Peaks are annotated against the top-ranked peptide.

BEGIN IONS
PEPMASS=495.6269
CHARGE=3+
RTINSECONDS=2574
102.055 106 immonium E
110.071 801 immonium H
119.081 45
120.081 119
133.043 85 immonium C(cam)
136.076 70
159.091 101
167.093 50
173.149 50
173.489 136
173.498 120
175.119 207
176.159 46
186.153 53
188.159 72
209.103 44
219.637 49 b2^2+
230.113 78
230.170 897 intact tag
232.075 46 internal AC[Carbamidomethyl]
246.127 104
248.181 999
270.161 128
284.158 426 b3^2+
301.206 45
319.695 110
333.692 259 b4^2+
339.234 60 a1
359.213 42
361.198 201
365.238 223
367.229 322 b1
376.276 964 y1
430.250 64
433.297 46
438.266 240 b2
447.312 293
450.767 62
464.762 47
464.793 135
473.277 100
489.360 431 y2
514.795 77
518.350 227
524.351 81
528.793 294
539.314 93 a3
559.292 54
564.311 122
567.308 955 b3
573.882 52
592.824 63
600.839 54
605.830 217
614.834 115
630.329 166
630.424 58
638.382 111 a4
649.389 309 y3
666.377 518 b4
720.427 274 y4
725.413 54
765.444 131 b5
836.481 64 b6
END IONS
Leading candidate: [TMT6plex]-HAEVVAC[Carbamidomethyl]IK[TMT6plex], almost certain
PTMs: a TMT 6/10/11-plex tag on the N-terminus, carbamidomethylation on C7 and a TMT 6/10/11-plex tag on K9 | Formula: C60[13C]8H115N15[15N]2O17S | Intensity explained: 57% | Bonds covered: 8 of 8 | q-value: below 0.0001 | Measured neutral mass: 1483.859 Da | Residues whose order the peaks leave open: none

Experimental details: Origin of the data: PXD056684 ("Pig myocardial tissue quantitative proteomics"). Species sampled: Sus scrofa domesticus. Conditions of this sample: strain: Large White; material: myocardial tissue. The proteins were cleaved with trypsin. Precursors were fragmented using HCD; instrument: Orbitrap Fusion.